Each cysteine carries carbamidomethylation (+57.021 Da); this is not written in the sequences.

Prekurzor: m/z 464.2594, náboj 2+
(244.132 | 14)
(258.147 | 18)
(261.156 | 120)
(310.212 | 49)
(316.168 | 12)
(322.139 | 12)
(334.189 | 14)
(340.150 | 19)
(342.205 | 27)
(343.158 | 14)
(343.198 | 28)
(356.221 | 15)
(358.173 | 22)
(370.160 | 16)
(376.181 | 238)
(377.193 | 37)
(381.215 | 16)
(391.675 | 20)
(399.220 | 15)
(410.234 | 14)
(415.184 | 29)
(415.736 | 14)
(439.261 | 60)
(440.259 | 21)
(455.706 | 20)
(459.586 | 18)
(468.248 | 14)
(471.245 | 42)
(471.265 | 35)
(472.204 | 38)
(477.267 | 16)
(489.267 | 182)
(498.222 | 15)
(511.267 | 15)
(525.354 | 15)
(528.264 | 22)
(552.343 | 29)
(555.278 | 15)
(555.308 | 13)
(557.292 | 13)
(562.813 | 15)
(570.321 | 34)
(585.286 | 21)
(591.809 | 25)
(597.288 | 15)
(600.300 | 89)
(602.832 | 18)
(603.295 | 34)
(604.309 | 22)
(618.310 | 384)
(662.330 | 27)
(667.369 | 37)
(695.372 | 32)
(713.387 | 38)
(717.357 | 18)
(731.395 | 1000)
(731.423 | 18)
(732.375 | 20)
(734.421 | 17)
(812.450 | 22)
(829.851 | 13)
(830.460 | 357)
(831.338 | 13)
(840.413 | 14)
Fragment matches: 244.132 y2-H2O, 310.212 b3, 356.221 int(IEI), 358.173 y3-H2O, 376.181 y3, 439.261 b4, 471.265 y4-H2O, 472.204 int(EIND), 489.267 y4, 552.343 b5, 600.300 y5-H2O, 618.310 y5, 713.387 y6-H2O, 731.395 y6
Candidates, best first:
- VPIEINDK (confidence 70%)
- PVIEINDK (confidence 20%)
- none of these (confidence 10%)

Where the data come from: The sample was obtained from Adineta vaga. Conditions of this sample: material: whole animal soluble protein extract. Protease used: trypsin. The peptides were measured on timsTOF Pro.